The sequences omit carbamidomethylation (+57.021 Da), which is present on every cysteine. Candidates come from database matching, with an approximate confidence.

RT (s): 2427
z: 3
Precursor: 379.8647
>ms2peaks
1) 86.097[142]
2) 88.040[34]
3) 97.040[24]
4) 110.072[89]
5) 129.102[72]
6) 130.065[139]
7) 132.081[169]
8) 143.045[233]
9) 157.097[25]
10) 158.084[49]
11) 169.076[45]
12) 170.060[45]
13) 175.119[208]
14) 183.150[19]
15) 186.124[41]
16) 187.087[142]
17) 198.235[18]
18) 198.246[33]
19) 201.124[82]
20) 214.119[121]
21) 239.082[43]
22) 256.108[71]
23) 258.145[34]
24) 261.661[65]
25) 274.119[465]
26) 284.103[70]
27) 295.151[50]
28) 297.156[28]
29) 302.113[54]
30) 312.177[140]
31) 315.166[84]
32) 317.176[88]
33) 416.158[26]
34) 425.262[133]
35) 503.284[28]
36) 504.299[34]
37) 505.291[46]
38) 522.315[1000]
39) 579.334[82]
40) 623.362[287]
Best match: DWGGVTPLHR, 0.99
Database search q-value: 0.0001; Observed mass: 1136.572 Da; Residues the ladder does not order: D1-W2
Matched peaks: 86.097 -> imm. L/I, 88.040 -> a1, 110.072 -> imm. H, 129.102 -> int. GV-CO, 157.097 -> int. GV, 175.119 -> y1, 201.124 -> int. VT, 214.119 -> int. GGV, 258.145 -> int. GVT, 261.661 -> y4²⁺, 274.119 -> a2, 284.103 -> b2-H2O, 295.151 -> y2-NH3, 302.113 -> b2, 312.177 -> y2, 315.166 -> int. GGVT, 416.158 -> b4, 425.262 -> y3, 505.291 -> y4-NH3, 522.315 -> y4, 623.362 -> y5

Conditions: The sample under study is from Schistosoma mansoni. Conditions of this sample: material: esophageal fragment; time: adult, 45 days after mouse infection. The sample was digested using trypsin.